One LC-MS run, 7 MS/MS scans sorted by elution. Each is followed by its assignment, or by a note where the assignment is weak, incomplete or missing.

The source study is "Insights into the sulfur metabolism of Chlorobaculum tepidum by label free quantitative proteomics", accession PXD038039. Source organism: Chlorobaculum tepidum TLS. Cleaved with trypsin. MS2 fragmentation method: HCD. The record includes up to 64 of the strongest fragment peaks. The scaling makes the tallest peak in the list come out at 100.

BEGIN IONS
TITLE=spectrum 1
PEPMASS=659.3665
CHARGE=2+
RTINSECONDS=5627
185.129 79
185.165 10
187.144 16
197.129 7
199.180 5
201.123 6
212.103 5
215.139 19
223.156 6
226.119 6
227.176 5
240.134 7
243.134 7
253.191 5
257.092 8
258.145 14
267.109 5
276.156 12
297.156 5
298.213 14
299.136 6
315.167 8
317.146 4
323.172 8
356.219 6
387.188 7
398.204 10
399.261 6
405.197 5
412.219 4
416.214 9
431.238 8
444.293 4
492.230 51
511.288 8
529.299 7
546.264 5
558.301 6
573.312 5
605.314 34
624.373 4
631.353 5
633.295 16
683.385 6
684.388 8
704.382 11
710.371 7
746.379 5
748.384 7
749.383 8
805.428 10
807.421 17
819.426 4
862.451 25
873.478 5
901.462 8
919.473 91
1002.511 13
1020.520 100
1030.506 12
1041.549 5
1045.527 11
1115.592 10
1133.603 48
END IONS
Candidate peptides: {"AILTGGTVISEEK": "99%"}
Mods: none; Mass error: -0.2 ppm; Species: Chlorobaculum tepidum; Measured neutral mass: 1316.718 Da
Marked peaks: 185.13 b2 | 187.14 int. LT-CO | 197.13 int. LT-H2O | 199.18 int. IL-CO | 201.12 int. TV | 215.14 int. LT | 227.18 int. IL | 258.15 y2-H2O | 276.16 y2 | 298.21 b3 | 315.17 int. GGTV | 317.15 int. TGGT | 387.19 y3-H2O | 399.26 b4 | 405.20 y3 | 492.23 y4 | 558.30 y11-H2O++ | 605.31 y5 | 704.38 y6 | 805.43 y7 | 862.45 y8 | 901.46 y9-H2O | 919.47 y9 | 1002.51 y10-H2O | 1020.52 y10 | 1115.59 y11-H2O | 1133.60 y11

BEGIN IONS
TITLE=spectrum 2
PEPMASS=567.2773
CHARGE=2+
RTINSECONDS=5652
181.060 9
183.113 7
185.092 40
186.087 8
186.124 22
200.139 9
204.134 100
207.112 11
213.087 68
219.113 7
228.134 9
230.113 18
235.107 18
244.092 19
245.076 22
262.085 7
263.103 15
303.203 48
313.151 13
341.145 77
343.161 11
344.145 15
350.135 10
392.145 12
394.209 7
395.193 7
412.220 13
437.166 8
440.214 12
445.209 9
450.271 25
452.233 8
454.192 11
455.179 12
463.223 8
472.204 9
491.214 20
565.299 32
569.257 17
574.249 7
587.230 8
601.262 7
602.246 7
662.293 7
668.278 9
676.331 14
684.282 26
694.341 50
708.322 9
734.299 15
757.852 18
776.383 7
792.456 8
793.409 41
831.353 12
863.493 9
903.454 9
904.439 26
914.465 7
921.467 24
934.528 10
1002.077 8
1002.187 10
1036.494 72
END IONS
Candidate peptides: {"PDQVEDFVGK": "99%"}
Mods: none; Mass error: -0.0 ppm; Species: Chlorobaculum tepidum; Measured neutral mass: 1132.540 Da
Marked peaks: 185.09 a2 | 186.12 y2-H2O | 200.14 int. QV-CO | 204.13 y2 | 213.09 b2 | 228.13 int. QV | 235.11 int. DF-CO | 244.09 int. DQ | 245.08 int. ED | 263.10 int. DF | 303.20 y3 | 313.15 a3 | 341.15 b3 | 343.16 int. DQV | 344.15 int. VED | 392.15 int. EDF | 412.22 a4 | 440.21 b4 | 450.27 y4 | 452.23 y8-H2O++ | 472.20 int. DQVE | 491.21 int. VEDF | 565.30 y5 | 569.26 b5 | 676.33 y6-H2O | 684.28 b6 | 694.34 y6 | 776.38 y7-NH3 | 793.41 y7 | 831.35 b7 | 903.45 y8-H2O | 904.44 y8-NH3 | 921.47 y8 | 1036.49 y9

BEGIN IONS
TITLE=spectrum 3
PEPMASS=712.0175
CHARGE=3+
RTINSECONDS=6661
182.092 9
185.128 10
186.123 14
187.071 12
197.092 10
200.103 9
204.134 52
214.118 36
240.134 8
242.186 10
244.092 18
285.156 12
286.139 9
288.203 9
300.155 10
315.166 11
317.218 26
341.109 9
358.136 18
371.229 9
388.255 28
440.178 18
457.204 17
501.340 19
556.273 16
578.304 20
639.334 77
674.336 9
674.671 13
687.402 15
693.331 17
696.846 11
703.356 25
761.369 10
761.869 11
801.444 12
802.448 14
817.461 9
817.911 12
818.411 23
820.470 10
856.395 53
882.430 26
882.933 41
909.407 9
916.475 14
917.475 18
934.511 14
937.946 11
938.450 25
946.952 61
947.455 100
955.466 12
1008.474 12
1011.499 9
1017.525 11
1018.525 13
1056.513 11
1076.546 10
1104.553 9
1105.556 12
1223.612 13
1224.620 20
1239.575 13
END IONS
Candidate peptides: {"VNAGDVLADSSSTDNGELALGK at M+1": "99%"}
Mods: none; Species: Chlorobaculum tepidum; Measured neutral mass: 2133.031 Da (M+1 peak)
Marked peaks: 186.12 a2 | 197.09 b2-NH3 | 204.13 y2 | 214.12 b2 | 244.09 int. AGD | 285.16 b3 | 300.16 int. LAD | 317.22 y3 | 358.14 int. NAGD | 371.23 y4-NH3 | 388.26 y4 | 440.18 b5-NH3 | 457.20 b5 | 501.34 y5 | 556.27 b6 | 687.40 y7 | 801.44 y8 | 802.45 y8 isotope | 916.48 y9 | 917.48 y9 isotope | 1008.47 y21-H2O++ | 1017.53 y10 | 1018.53 y10 isotope | 1104.55 y11 | 1105.56 y11 isotope

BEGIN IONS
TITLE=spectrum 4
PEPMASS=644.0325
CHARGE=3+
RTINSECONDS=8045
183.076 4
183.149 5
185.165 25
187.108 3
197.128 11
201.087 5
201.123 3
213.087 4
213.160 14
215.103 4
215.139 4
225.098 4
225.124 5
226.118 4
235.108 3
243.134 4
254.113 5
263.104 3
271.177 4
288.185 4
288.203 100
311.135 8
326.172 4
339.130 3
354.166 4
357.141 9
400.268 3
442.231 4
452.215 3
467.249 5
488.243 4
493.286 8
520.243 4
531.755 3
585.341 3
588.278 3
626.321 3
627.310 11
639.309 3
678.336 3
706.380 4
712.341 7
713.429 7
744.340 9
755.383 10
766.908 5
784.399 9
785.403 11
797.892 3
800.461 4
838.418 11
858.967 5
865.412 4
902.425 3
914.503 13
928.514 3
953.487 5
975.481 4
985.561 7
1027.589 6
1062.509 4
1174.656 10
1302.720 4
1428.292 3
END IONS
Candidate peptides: {"IVLATEQFLNSPALKER at M+1": "99%"}
Mods: none; Species: Chlorobaculum tepidum; Measured neutral mass: 1929.076 Da (M+1 peak)
Marked peaks: 185.17 a2 | 213.16 b2 | 713.43 y6 | 766.91 y13++ | 800.46 y7 | 858.97 y15++ | 914.50 y8 | 1027.59 y9 | 1174.66 y10 | 1302.72 y11

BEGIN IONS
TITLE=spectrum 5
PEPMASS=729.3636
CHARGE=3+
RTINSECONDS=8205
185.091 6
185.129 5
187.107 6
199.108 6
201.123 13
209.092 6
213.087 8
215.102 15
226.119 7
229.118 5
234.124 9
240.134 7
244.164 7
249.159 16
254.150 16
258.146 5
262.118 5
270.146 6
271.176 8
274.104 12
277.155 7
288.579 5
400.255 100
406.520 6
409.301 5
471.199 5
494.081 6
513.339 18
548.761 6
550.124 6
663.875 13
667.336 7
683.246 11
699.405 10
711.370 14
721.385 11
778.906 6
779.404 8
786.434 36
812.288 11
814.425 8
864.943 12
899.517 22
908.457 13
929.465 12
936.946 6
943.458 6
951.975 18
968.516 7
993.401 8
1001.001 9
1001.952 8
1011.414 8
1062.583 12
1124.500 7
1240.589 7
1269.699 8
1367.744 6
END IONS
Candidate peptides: {"VDISEDEKAIYLSADIPGVK with an aluminium ion in place of three protons (+23.958 Da); the site is not settled": "90%"}
Species: Chlorobaculum tepidum; Measured neutral mass: 2185.069 Da
Marked peaks: 185.13 int. AI | 187.11 a2 | 201.12 int. IS | 215.10 b2 | 229.12 int. DI | 240.13 int. EK-H2O | 249.16 int. IY-CO | 254.15 int. PGV | 258.15 int. EK | 274.10 int. SAD | 277.16 int. IY | 400.26 y4 | 513.34 y5 | 683.25 b6 | 699.41 y7 | 786.43 y8 | 812.29 b7 | 899.52 y9 | 993.40 b9-H2O | 1011.41 b9 | 1062.58 y10 | 1124.50 b10

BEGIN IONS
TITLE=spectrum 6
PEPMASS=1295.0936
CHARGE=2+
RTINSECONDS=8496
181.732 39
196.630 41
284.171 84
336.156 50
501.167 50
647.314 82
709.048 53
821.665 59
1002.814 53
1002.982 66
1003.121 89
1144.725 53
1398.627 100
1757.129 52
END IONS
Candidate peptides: {"TSPNSLYNEALATYTEADTFDHK at M+1": "60%"}
Measured neutral mass: 2588.173 Da (M+1 peak)
Marked peaks: 284.17 y2 | 336.16 int. ATY | 647.31 y5 | 1398.63 y12

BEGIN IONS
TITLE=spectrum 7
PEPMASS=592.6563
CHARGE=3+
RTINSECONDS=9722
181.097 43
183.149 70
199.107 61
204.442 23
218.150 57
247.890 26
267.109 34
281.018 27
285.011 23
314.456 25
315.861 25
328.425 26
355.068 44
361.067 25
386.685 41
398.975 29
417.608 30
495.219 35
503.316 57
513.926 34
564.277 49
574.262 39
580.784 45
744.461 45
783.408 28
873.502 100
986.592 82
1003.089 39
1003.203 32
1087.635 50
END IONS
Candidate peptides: {"PLDEHPTIEQLTALAK": "99%"}
Mods: none; Mass error: +0.3 ppm; Species: Chlorobaculum tepidum; Measured neutral mass: 1774.947 Da
Marked peaks: 181.10 int. PT-H2O | 183.15 a2 | 199.11 int. PT | 218.15 y2 | 267.11 int. EH | 386.69 b7-H2O++ | 495.22 int. LDEH | 503.32 y5 | 574.26 b5-H2O | 580.78 b10++ | 744.46 y7 | 783.41 y14++ | 873.50 y8 | 986.59 y9 | 1087.64 y10